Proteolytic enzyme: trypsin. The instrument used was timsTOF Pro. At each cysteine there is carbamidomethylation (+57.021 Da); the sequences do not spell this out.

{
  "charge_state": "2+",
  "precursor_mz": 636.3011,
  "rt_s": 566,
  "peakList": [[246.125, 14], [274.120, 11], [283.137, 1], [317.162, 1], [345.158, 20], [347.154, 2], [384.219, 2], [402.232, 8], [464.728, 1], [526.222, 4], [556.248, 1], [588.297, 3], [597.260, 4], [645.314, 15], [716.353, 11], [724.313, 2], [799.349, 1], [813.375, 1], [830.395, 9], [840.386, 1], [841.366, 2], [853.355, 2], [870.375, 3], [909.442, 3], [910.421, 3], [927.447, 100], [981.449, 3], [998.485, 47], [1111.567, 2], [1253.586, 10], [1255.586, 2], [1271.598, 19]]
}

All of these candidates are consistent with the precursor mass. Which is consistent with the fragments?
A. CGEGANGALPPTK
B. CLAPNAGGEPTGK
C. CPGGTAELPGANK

The answer is B. The counts of b and y ions that match are 1 for A, 12 for B and 1 for C.

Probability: 0.99
Fragment annotation: 402.232 (y4), 588.297 (y6), 645.314 (y7), 716.353 (y8), 830.395 (y9), 927.447 (y10), 998.485 (y11), 1111.567 (y12), 274.120 (b2), 345.158 (b3), 556.248 (b5), 870.375 (b9), 384.219 (y4-H2O), 813.375 (y9-NH3), 909.442 (y10-H2O), 910.421 (y10-NH3), 981.449 (y11-NH3), 246.125 (a2), 317.162 (a3), 1271.598 (p), 283.137 (int. APN), 526.222 (int. PNAGGE)